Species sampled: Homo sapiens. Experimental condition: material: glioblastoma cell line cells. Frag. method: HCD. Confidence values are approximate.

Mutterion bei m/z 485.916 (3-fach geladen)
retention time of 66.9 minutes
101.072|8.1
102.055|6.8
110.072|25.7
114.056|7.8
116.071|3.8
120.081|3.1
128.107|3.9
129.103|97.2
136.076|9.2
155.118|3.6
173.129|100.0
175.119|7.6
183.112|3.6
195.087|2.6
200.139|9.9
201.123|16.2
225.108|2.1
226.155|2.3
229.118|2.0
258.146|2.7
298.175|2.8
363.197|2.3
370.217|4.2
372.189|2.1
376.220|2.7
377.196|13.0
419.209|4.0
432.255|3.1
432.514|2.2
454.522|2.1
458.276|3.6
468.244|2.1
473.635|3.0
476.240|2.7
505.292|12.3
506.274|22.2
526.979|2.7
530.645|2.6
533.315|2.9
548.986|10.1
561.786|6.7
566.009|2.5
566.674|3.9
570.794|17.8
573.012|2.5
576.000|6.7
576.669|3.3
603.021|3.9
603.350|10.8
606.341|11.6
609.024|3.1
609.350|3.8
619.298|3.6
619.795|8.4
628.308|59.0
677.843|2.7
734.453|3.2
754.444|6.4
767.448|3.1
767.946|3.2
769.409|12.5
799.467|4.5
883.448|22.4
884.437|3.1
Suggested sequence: TVDEKNYTKAMR
Est. probability: 99%
Calculated mass: 1454.7188 Da | Intensity explained: 56% | Protein: Acireductone dioxygenase (ADI1, Q9BV57) | Residues: 136-147 | Protein's organism: Homo sapiens | Precursor neutral mass: 1454.726 Da | Stretches of unproven order: A10-M11
Assigned peaks:
ion	m/z
E immonium	102.055
Y immonium	136.076
a2	173.129
y1	175.119
b2-H2O	183.112
int. KA	200.139
b2	201.123
int. EK	258.146
int. EKN	372.189
y3	377.196
y10(3+)	419.209
y4	505.292
y8(2+)	506.274
y9-H2O(2+)	561.786
y9(2+)	570.794
y5	606.341
y10-H2O(2+)	619.298
y10-NH3(2+)	619.795
y10(2+)	628.308
y11(2+)	677.843
y6	769.409
y7	883.448